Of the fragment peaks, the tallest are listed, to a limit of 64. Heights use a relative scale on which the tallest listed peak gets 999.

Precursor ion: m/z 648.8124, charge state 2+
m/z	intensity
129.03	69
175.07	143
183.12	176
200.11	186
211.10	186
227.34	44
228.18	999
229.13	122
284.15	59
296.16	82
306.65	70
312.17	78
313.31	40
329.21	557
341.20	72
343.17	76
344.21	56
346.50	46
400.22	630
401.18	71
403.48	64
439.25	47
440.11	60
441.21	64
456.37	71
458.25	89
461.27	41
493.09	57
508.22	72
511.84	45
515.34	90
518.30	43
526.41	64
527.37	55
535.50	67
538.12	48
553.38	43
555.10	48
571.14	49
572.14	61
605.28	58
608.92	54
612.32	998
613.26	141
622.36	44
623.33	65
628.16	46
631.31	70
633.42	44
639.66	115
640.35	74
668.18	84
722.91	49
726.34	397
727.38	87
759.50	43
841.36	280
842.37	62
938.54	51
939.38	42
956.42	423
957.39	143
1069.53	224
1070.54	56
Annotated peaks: 228.18 = b2+; 612.32 = y6+; 400.22 = y4+; 329.21 = y3+; 956.42 = y9+; 726.34 = y7+; 841.36 = y8+; 1069.53 = y10+; 200.11 = a2+; 211.10 = b2-NH3+; 175.07 = y1+; 957.39 = y9+ isotope; 613.26 = y6+ isotope; 639.66 = precursor-H2O++; 515.34 = y5+; 727.38 = y7+ isotope; 312.17 = y3-NH3+; 341.20 = b3+; 401.18 = y4+ isotope; 456.37 = b4+; 306.65 = y6++; 842.37 = y8+ isotope; 1070.54 = y10+ isotope; 571.14 = b5+; 439.25 = b4-NH3+; 553.38 = b5-H2O+
Likeliest peptide: LNIDDNPDAPGR, high
Modifications: none
Share of listed intensity explained: 72%
Bonds covered: 9 of 11
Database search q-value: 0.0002

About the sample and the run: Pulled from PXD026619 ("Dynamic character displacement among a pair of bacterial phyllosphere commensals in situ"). The study covers Rhizobium sp. Leaf68 and Sphingomonas sp. Leaf257. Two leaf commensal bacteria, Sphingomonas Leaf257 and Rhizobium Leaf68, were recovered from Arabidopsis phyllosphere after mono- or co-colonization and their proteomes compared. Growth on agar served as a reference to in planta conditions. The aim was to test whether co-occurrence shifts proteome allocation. The proteins underwent trypsin digestion. Note that the data were acquired on Orbitrap Fusion with HCD fragmentation. Fragments were measured at unit resolution, so match them within 0.5 m/z.